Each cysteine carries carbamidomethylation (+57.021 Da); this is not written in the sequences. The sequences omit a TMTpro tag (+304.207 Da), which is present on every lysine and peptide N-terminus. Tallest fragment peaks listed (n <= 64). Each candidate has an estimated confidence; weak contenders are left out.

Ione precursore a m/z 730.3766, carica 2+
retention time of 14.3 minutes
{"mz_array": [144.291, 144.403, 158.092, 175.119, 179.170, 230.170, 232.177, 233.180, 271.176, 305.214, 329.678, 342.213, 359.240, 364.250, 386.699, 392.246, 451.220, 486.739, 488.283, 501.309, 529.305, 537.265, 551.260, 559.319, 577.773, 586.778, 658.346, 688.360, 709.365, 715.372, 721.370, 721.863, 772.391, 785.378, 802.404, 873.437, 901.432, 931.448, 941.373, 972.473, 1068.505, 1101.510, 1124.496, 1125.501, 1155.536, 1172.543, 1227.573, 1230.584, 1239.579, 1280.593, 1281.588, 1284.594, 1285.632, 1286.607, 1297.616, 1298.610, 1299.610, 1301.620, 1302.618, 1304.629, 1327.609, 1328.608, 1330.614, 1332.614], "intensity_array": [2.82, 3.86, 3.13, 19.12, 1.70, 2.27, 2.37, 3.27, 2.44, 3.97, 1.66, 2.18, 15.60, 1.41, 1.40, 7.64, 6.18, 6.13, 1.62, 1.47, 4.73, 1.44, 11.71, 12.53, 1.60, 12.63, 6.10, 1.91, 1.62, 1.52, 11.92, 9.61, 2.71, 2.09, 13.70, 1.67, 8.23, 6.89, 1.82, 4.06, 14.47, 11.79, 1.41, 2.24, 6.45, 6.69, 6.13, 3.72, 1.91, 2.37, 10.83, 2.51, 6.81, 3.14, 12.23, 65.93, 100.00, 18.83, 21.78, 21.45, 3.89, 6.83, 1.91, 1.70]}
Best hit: SHENEAEALR - firm
Modified residues: only the fixed ones; Formula: C54[13C]7H99N17[15N]2O22; Theoretical neutral mass: 1458.7388 Da; Precursor error: -0.1 ppm; Matched intensity: 41%; Backbone bonds with an ion: 9 of 9; Measured neutral mass: 1458.739 Da
Identified fragments:
175.119  y1
359.240  y3
1068.505  y9
802.404  y7
586.778  b8^2
559.319  y5
721.370  precursor-18^2
1101.510  b7
551.260  b7^2
721.863  precursor-17^2
901.432  b5
392.246  b1
931.448  y8
1285.632  b9
1172.543  b8
451.220  b5^2
486.739  b6^2
658.346  b3
529.305  b2
972.473  b6
305.214  whole tag
158.092  y1-17
772.391  b4
271.176  y2-17
342.213  y3-17
785.378  y7-17
688.360  y6
873.437  a5
488.283  y4
577.773  b8-18^2
501.309  a2
364.250  a1

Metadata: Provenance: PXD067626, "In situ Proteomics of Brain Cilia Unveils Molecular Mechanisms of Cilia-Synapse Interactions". The sample analysed here came from Mus musculus. Recorded for this sample: extract: streptavidin-enriched biotinylated proteins; fraction: fraction 1. Digested with trypsin. Fragmentation mode: HCD.